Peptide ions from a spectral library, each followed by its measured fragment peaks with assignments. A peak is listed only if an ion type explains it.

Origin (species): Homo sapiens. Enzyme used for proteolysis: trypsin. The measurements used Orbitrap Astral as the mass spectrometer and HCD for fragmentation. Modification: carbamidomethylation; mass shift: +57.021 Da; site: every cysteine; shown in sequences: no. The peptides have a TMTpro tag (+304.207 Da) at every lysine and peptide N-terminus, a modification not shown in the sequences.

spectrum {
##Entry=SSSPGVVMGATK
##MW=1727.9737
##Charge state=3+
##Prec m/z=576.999
No.	mass/charge	Height	label
1	392.246	11	b1
2	451.319	25	y1
3	479.272	13	b2
4	548.298	19	b3-H2O
5	552.364	35	y2
6	566.311	15	b3
7	571.331	8	prec-NH3+++
8	623.406	9	y3
9	662.414	8	y4-H2O
10	680.424	63	y4
11	720.386	74	b5
12	791.460	20	a6
13	819.451	100	b6
}
Est. probability: 0.99

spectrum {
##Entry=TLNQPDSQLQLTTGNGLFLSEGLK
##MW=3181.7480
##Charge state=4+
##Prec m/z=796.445
No.	mass/charge	Height	label
1	120.081	41	F immonium
2	172.071	3	int. GN
3	185.092	5	int. PD-CO
4	189.087	5	int. SE-CO
5	199.072	3	int. SE-H2O
6	213.087	23	int. PD
7	214.155	4	int. QL-CO
8	216.098	6	int. SQ
9	217.082	10	int. SE
10	229.093	4	int. GNG
11	233.164	10	int. LF-CO
12	242.149	11	int. QL
13	261.160	6	int. LF
14	274.103	10	int. SEG
15	282.108	8	int. PDS-H2O
16	285.156	4	int. NGL
17	300.119	13	int. PDS
18	305.214	8	whole tag
19	329.182	3	int. SQL
20	387.189	3	int. LSEG
21	406.262	24	b1
22	428.177	24	int. QPDS
23	451.321	95	y1
24	519.347	24	b2
25	564.405	27	y2
26	621.426	60	y3
27	633.390	33	b3
28	669.322	7	int. PDSQLQ
29	732.458	4	y4-H2O
30	733.455	13	a4
31	744.421	5	b4-NH3
32	750.468	15	y4
33	761.449	100	b4
34	819.488	4	y5-H2O
35	837.501	32	y5
36	950.582	8	y6
37	973.531	10	b6
38	1060.562	6	b7
39	1097.654	8	y7
40	1188.624	9	b8
41	1301.703	6	b9
42	1302.712	6	b9 iso1
43	1429.769	3	b10
44	1430.774	4	b10 iso1
}
Est. probability: 0.99

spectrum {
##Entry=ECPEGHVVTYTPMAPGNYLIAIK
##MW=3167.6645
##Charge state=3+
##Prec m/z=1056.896
No.	mass/charge	Height	label
1	110.071	28	H immonium
2	201.105	3	int. PM-CO
3	227.101	3	int. PE
4	229.099	6	int. PM
5	269.123	7	int. PGN
6	300.137	10	int. PMA
7	340.159	3	int. APGN
8	432.186	6	int. PGNY
9	434.256	9	b1
10	451.319	35	y1
11	507.733	100	b6++
12	545.270	5	int. PGNYL
13	557.268	57	b7++
14	564.404	23	y2
15	568.251	3	int. PMAPGN
16	594.290	9	b2
17	597.800	2	b8-H2O++
18	606.801	26	b8++
19	635.438	41	y3
20	646.901	6	y9++
21	648.321	40	b9-H2O++
22	657.328	11	b9++
23	658.360	3	int. PGNYLI
24	729.853	5	b10-H2O++
25	738.860	8	b10++
26	748.525	18	y4
27	780.373	19	b11-H2O++
28	789.379	13	b11++
29	820.375	6	b4
30	837.906	4	b12++
31	861.605	13	y5
32	877.404	24	b5
33	903.428	6	b13++
34	938.944	3	b14++
35	1014.461	10	b6
36	1024.679	4	y6
37	1113.531	13	b7
38	1195.747	5	y8
39	1212.602	8	b8
40	1292.788	9	y9
41	1295.642	3	b9-H2O
42	1313.648	5	b9
43	1363.822	2	y10
44	1458.694	3	b10-H2O
45	1559.738	6	b11-H2O
46	1591.919	5	y12
}
Est. probability: 0.99